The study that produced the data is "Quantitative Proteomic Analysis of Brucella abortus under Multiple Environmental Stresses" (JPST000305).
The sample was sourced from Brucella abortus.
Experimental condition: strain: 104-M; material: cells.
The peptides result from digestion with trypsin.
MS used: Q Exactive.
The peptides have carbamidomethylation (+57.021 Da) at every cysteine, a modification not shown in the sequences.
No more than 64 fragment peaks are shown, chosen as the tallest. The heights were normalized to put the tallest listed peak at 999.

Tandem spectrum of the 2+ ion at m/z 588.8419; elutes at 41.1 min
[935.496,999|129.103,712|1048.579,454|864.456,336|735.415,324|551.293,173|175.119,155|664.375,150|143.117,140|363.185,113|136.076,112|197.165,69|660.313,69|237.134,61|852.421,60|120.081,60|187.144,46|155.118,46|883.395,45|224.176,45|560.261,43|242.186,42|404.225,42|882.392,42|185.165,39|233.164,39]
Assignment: KLAEAIFAASR
Chance of being right: 99%
Other contenders: n/a
Modifications: none; Molecular formula: C53H89N15O15; Calculated mass: 1175.6663 Da; Precursor mass error: +2.5 ppm; Bonds covered: 8 of 10; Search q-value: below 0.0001; Taxon: Brucella abortus
Explained peaks: {"imm. F": 120.081, "y(1)": 175.119, "b(2)-H2O": 224.176, "b(2)": 242.186, "y(4)": 404.225, "y(5)": 551.293, "y(6)": 664.375, "y(7)": 735.415, "y(8)": 864.456, "y(9)": 935.496, "y(10)": 1048.579}